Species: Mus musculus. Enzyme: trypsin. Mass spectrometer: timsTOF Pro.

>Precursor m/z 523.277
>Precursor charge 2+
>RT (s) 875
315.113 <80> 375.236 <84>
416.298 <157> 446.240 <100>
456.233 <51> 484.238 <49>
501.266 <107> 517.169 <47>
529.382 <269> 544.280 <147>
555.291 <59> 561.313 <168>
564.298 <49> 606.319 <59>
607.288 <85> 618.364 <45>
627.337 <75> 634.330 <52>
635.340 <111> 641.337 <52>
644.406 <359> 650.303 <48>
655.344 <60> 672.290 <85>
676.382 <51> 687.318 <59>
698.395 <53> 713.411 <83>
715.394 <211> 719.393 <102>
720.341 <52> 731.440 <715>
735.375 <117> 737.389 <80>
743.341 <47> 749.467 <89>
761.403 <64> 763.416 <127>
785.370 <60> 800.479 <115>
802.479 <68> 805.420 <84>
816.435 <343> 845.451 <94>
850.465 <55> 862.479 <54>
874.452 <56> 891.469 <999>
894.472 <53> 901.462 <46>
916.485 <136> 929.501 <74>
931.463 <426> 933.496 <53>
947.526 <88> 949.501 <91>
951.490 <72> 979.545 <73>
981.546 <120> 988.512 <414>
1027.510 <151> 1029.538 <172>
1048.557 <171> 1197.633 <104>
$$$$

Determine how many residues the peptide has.
Its length is 9 residues.

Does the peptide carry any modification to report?
Yes, the peptide bears carbamidomethylation on C3.

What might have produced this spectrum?
GPC(cam)SDILKR
Probability correct: 99%

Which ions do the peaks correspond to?
416.298	y3+ +LKR
529.382	y4+ +I
644.406	y5+ +D
731.440	y6+ +S
891.469	y7+ +C(cam)
446.240	y7++
988.512	y8+ +P
315.113	b3+ +GPC(cam)
517.169	b5+ +SD
743.341	b7+ +IL
874.452	y7-NH3+

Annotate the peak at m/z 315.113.
mz=315.113; ion=b3+; description=the first 3 residues (GPC), charge 1+

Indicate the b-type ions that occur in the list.
b3, b5 and b7.

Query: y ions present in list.
y3, y4, y5, y6, y7 and y8.

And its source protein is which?
cAMP-dependent protein kinase type I-alpha regulatory subunit (Prkar1a, Q9DBC7), residues 360 to 368.